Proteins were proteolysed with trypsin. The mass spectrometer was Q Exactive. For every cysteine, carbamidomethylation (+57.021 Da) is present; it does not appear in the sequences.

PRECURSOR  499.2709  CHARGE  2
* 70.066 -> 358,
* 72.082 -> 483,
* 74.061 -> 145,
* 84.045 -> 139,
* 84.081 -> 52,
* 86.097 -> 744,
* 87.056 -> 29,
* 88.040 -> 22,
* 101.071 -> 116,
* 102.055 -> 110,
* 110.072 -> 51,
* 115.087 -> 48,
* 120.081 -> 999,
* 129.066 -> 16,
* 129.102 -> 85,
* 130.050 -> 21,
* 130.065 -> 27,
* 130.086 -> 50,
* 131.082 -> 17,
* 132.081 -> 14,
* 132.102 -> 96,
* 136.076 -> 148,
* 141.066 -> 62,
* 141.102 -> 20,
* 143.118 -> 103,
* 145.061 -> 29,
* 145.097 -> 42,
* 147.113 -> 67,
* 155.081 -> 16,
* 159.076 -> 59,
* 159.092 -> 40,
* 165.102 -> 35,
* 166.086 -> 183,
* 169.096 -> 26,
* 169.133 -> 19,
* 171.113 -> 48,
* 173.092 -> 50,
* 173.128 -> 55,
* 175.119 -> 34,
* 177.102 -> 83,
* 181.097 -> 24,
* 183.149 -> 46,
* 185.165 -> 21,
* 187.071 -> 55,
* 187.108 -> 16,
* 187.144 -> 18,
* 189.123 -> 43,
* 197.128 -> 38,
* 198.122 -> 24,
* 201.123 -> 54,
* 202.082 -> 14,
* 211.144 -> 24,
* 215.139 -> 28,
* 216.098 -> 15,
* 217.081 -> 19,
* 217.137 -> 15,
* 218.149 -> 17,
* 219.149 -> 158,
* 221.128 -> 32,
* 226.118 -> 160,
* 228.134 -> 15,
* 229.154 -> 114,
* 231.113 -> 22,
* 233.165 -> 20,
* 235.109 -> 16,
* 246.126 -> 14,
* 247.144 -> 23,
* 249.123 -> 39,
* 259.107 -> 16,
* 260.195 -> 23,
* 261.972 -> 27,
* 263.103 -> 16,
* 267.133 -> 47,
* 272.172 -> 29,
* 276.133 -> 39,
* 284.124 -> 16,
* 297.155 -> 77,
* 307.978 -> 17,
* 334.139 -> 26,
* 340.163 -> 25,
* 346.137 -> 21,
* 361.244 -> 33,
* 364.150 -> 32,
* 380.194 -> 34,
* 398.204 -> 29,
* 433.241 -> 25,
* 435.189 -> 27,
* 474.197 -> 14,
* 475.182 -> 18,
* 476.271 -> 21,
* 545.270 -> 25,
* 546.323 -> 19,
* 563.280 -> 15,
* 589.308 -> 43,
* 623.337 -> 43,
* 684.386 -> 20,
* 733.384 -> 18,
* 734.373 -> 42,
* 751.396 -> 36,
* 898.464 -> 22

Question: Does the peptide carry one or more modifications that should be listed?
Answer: No, none to report.

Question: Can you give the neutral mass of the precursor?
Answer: 996.527 Da = 2 × (m/z − 1.00728).

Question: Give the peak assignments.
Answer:
* 72.082 = imm V
* 74.061 = imm T
* 84.045 = imm Q-17
* 84.081 = imm K-17
* 86.097 = imm L/I
* 88.040 = imm D
* 101.071 = imm Q
* 120.081 = imm F
* 129.102 = y1-18
* 130.086 = y1-17
* 147.113 = y1
* 187.144 = TI-28 internal
* 197.128 = TI-18 internal
* 215.139 = TI internal
* 217.081 = DT internal
* 219.149 = a2
* 235.109 = FD-28 internal
* 247.144 = b2
* 260.195 = y2
* 263.103 = FD internal
* 276.133 = FQ internal
* 346.137 = FDT-18 internal
* 361.244 = y3
* 364.150 = FDT internal
* 476.271 = y4
* 623.337 = y5
* 733.384 = y6-18
* 734.373 = y6-17
* 751.396 = y6
* 898.464 = y7

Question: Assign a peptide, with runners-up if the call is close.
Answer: {"VFQFDTIK": "99%"}

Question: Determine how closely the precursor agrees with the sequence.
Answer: The m/z should be 499.2713 in theory, so the error is -0.8 ppm.

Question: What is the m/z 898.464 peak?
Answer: Peak m/z 898.464 -> y7: the last 7 residues (FQFDTIK), charge 1+.